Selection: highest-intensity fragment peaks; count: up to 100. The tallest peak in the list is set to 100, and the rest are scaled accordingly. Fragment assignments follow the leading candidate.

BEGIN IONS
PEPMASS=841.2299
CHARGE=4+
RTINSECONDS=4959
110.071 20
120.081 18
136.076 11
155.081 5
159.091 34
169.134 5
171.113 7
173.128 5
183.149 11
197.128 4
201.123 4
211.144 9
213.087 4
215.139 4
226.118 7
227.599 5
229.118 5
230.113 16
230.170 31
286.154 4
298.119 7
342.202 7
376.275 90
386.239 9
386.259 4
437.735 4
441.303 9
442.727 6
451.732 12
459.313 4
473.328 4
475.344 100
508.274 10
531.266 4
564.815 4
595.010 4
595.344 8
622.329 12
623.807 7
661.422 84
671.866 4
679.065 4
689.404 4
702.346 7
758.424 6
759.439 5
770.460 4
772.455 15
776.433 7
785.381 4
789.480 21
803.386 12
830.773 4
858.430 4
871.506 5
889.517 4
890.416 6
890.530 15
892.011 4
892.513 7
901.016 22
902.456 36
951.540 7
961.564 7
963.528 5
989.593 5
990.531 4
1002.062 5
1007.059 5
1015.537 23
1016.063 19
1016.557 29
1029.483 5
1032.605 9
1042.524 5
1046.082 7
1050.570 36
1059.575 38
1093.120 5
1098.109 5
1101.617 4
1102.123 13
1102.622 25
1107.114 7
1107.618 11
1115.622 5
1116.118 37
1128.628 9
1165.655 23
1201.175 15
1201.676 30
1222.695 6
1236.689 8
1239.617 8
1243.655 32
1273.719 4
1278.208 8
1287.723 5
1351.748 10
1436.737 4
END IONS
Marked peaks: 376.275 is y1, 475.344 is y2, 661.422 is y3, 789.480 is y4, 890.530 is y5, 961.564 is y6, 1032.605 is y7, 702.346 is b6, 803.386 is b7, 902.456 is b8, 451.732 is b8++, 1015.537 is b9, 508.274 is b9++, 1128.628 is b10, 564.815 is b10++, 1243.655 is b11, 622.329 is b11++, 671.866 is b12++, 901.016 is b14++, 951.540 is b15++, 1016.063 is b16++, 1059.575 is b17++, 1116.118 is b18++, 1165.655 is b19++, 1201.175 is b20++, 1236.689 is b21++, 772.455 is y4-NH3, 785.381 is b7-H2O, 442.727 is b8-H2O++, 892.011 is b14-H2O++, 1007.059 is b16-H2O++, 1050.570 is b17-H2O++, 1107.114 is b18-H2O++, 1278.208 is b22-H2O++, 171.113 is int VA, 173.128 is int TV-CO, 201.123 is int TV, 229.118 is int LD, 230.113 is int TQ, 286.154 is int WV, 342.202 is int ILD, 441.303 is int TK(tmt)-H2O, 459.313 is int TK(tmt), 689.404 is int TK(tmt)TE, 159.091 is imm. W, 230.170 is cleaved tag, 892.513 is b14-H2O++ 13C, 1016.557 is b16++ 13C, 1107.618 is b18-H2O++ 13C, 1201.676 is b20++ 13C
Candidates, best first:
1. TSDRLETVILDVTK(tmt)TESIVAATQWVK(tmt) (prob. 99%)
Explained intensity: 74% | Precursor neutral mass: 3360.890 Da | Order not fixed by the main ion series: T1-E6, T13-K14

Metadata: Material from Mus musculus was analysed. Protease for the digest: trypsin. Recorded with HCD fragmentation (instrument: Orbitrap Exploris 240).